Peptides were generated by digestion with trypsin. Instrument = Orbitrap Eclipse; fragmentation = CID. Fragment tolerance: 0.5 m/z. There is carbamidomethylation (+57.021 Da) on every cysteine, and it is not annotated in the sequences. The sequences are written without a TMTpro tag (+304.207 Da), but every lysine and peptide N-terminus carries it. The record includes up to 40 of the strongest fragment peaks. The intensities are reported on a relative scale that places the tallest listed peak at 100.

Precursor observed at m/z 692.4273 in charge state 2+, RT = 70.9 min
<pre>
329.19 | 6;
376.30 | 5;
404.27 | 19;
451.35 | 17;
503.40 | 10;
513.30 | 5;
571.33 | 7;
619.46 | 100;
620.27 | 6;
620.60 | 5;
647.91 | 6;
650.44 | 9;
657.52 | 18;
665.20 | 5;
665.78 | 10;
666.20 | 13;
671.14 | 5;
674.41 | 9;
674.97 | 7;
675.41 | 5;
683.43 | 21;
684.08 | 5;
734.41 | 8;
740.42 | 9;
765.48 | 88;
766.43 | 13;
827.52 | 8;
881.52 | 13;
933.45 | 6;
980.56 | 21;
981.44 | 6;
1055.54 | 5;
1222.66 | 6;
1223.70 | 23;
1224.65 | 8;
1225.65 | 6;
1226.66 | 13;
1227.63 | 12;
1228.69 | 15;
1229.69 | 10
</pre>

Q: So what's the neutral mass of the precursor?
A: (m/z − 1.00728) × 2 = 1382.840 Da.

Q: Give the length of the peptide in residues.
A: A total of 7 residues.

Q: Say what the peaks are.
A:
451.35,y1 +K
619.46,y3 +PA
734.41,y4 +D
881.52,y5 +F
980.56,y6 +V
404.27,b1 +V
503.40,b2 +V
650.44,b3 +F
765.48,b4 +D
933.45,b6 +PA
376.30,a1
683.43,p-H2O++
620.27,y3 13C
766.43,b4 13C
981.44,y6 13C

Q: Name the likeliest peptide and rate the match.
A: VVFDPAK
Conf.: 99%

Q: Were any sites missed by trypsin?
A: Missed cleavages: none.

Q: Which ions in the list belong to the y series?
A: y1, y3, y4, y5 and y6.

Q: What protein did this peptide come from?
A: Heme ABC transporter, cell surface heme and hemoprotein receptor HmuT (KY5_2270, A0A291Q6W2), residues 157 to 163.

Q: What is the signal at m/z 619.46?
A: The peak at m/z 619.46 is assigned to y3, which represents the last 3 residues (PAK), charge 1+.